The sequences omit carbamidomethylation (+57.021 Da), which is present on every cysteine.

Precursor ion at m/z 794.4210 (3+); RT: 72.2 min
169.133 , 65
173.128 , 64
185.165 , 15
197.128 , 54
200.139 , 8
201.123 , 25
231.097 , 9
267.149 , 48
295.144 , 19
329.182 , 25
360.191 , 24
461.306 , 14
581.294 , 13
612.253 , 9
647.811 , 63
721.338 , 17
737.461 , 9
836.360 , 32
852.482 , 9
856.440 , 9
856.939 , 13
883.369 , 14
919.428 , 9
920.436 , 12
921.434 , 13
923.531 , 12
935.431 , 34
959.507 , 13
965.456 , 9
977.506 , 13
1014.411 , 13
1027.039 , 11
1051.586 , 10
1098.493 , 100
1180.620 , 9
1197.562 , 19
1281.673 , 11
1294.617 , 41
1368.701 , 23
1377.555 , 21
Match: SLQVELTELSTEQADYISVKK, 99%
Chemical formula: C104H173N25O38
Calculated mass: 2380.2373 Da
Matched intensity: 26%
Cleavages seen: 11 of 20
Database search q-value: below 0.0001
Source protein: Adenosylhomocysteinase (SAH1, D7G8Q4)
Protein positions: 448-468
Protein's organism: Ectocarpus siliculosus
Precursor neutral mass: 2380.241 Da
Residues the ladder does not order: S1-L2, E5-L6, T7-L9, Q13-A14, Y16-I17, S18-K21
What each peak is: {"173.128": "a2", "201.123": "b2", "329.182": "b3", "461.306": "y4", "737.461": "y6", "852.482": "y7", "856.440": "y15^2", "856.939": "y15^2 iso1", "977.506": "y17^2", "1027.039": "y18^2", "1051.586": "y9", "1180.620": "y10", "1281.673": "y11", "1368.701": "y12"}

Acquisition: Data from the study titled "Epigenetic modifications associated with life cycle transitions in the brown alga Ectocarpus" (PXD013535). Derived from Ectocarpus siliculosus. Sample conditions: strain: Ec32; material: histones from isolated nuclei; extract: acid-extracted histones, SDS-PAGE gel band, protease digest. The sample was digested using trypsin. Mass spectrometer: Q Exactive HF-X. Fragmentation method: HCD.